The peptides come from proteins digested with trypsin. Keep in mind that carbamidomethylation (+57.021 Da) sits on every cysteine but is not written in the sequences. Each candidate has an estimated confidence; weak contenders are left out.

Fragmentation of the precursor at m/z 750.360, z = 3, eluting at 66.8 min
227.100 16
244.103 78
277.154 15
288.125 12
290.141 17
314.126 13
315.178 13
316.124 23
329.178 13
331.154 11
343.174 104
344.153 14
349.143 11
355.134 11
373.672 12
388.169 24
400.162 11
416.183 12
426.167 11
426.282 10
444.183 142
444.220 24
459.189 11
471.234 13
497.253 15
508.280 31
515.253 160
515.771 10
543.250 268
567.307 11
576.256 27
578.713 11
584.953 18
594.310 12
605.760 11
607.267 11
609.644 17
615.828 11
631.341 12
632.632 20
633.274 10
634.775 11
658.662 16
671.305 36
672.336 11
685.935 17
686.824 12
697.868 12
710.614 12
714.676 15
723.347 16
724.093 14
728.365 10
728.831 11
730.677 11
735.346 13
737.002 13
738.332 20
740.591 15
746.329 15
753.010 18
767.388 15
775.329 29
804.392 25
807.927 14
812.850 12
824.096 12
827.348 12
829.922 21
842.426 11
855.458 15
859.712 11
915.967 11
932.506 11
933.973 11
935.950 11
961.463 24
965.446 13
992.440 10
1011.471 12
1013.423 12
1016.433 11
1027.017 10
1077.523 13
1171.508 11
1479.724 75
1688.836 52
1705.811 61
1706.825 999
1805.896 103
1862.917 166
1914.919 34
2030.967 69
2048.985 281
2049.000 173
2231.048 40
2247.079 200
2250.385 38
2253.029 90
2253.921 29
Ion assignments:
  508.280 y4
  767.388 y6 +CV
  961.463 y8 +GH
  615.828 y11 2+ +VGI
  1706.825 y15
  1805.896 y16 +V
  1862.917 y17 +G
  2049.000 y18 +W
  444.183 b4
  543.250 b5 +V
  444.220 y7-NH3 2+
  1688.836 y15-H2O
  2030.967 y18-H2O
  812.850 b15-H2O 2+
  227.100 int PE
  343.174 int WGV
Assignment: AEWGVPESYVGIGHCVLGYR
Match confidence: 0.90
Runners-up: none
Share of listed intensity explained: 51%
Bond coverage: 8 of 19
Precursor neutral mass: 2248.058 Da